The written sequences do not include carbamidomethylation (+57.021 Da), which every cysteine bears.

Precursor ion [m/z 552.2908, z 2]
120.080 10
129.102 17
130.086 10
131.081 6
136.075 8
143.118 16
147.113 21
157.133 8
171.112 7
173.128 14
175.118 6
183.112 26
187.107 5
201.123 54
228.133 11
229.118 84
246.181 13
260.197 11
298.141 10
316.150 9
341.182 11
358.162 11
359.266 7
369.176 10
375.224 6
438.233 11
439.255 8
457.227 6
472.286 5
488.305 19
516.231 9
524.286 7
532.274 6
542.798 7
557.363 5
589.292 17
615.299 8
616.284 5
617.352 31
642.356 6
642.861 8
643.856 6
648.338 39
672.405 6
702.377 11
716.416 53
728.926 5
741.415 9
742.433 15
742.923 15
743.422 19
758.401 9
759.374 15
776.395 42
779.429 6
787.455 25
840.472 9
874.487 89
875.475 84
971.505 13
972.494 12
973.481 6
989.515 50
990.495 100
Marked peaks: y1 +K (147.113); y2 +V (246.181); y3 +E (375.224); y4 +L (488.305); y5 +C (648.338); y6 +Q (776.395); y7 +V (875.475); y7++ (438.233); y8 +D (990.495); b2 +ID (229.118); y1-H2O (129.102); y1-NH3 (130.086); y6-NH3 (759.374); a2 (201.123); internal VQ (228.133)
Assignment: IDVQCLEVK (near certain, 99%)
Modifications: only the fixed ones
Molecular formula: C47H82N12O16S
Mass error: -2.0 ppm
Intensity explained: 44%
Order not shown by the fragments: none

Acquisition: Digestion enzyme: trypsin. For these measurements the instrument was LTQ Orbitrap Elite and fragmentation was done by HCD.